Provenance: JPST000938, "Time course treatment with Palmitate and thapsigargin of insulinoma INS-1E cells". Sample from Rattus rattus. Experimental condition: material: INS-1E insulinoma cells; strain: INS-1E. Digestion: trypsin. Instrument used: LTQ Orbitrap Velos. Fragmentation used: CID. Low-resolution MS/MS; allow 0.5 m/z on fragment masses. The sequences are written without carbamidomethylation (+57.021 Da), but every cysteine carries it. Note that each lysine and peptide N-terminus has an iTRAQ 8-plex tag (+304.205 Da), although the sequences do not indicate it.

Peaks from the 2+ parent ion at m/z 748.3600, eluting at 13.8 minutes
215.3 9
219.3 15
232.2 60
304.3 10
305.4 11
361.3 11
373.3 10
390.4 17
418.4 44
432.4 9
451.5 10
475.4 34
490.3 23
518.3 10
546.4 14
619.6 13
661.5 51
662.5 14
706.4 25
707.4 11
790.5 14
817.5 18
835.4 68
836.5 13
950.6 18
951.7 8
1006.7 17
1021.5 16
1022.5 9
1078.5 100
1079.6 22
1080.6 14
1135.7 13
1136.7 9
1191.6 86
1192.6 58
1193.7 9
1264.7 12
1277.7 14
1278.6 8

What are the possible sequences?
1) LGADESEEEGR (99%)

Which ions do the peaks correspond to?
y2-NH3+ 215.3, y2+ 232.2, y3+ 361.3, a1+ 390.4, b1+ 418.4, b2+ 475.4, y4+ 490.3, a3+ 518.3, b3+ 546.4, b4+ 661.5, b4+ isotope 662.5, y6+ 706.4, y6+ isotope 707.4, b5+ 790.5, y7-H2O+ 817.5, y7+ 835.4, y7+ isotope 836.5, y8+ 950.6, y8+ isotope 951.7, b7+ 1006.7, y9+ 1021.5, y9+ isotope 1022.5, y10+ 1078.5, y10+ isotope 1079.6, b8+ 1135.7, b8+ isotope 1136.7, b9+ 1264.7

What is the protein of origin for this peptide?
Nardilysin (Nrdc, P47245, Rattus norvegicus), residues 80 to 90.

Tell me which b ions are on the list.
b1, b2, b3, b4, b5, b7, b8 and b9.

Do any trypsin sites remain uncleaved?
Zero.